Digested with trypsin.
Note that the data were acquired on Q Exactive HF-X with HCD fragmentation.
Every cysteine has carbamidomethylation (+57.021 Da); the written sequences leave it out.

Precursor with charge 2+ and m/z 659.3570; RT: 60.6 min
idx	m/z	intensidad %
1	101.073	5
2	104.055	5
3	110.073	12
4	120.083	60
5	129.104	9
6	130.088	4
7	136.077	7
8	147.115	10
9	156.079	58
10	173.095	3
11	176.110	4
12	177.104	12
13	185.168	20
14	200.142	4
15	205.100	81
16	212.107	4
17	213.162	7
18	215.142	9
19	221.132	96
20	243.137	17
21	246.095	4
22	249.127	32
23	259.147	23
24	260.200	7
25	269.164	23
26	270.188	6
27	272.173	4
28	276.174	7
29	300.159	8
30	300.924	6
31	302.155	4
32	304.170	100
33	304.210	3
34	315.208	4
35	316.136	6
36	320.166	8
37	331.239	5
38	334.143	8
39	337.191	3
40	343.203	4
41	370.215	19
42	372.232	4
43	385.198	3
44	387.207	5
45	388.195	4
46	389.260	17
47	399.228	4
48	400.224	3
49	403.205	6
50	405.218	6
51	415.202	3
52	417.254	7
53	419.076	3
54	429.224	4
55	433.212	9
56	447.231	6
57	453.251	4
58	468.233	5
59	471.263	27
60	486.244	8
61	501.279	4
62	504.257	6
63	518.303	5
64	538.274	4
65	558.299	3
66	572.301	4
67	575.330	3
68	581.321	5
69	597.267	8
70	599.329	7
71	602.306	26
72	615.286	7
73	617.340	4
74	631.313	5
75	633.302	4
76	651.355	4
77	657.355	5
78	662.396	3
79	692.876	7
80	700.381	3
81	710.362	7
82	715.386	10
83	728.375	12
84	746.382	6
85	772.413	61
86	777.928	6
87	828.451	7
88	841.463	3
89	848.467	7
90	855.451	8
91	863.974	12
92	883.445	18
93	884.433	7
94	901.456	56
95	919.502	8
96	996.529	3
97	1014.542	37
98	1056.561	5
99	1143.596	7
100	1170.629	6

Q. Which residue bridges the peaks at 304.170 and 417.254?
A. Delta = 113.084; match: leucine or isoleucine (L/I) (residue mass 113.084).

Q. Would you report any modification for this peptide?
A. No modification to report.

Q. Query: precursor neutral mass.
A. 1316.699 Da, the result of (m/z minus 1.00728) times 2.

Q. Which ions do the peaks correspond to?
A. y1 +H = 156.079 | y2 +I = 269.164 | y3 +T = 370.215 | y4 +T = 471.263 | y5 +M = 602.306 | y6 +L = 715.386 | y7 +G = 772.413 | y8 +E = 901.456 | y9 +I = 1014.542 | y11 +GV = 1170.629 | b2 +FG = 205.100 | b3 +V = 304.170 | b4 +I = 417.254 | y4-H2O = 453.251 | y8-H2O = 883.445 | y9-H2O = 996.529 | a2 = 177.104 | a3 = 276.174 | a4 = 389.260 | internal VI-CO = 185.168 | internal VI = 213.162 | internal TI = 215.142 | internal IE = 243.137 | internal IEG = 300.159 | internal GLM = 302.155 | internal GVIE = 399.228 | internal GLMT = 403.205 | internal LMTT = 447.231 | imm. M = 104.055 | imm. H = 110.073 | imm. F = 120.083

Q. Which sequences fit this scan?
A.
1) FGVIEGLMTTIH, near certain, 99%

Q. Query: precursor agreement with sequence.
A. Theory gives m/z 659.3472; the error is then +14.9 ppm.

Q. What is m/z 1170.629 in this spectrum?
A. Assignment for m/z 1170.629: y11, i.e. the last 11 residues (GVIEGLMTTIH), charge 1+.

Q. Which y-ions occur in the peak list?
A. y1, y2, y3, y4, y5, y6, y7, y8, y9 and y11.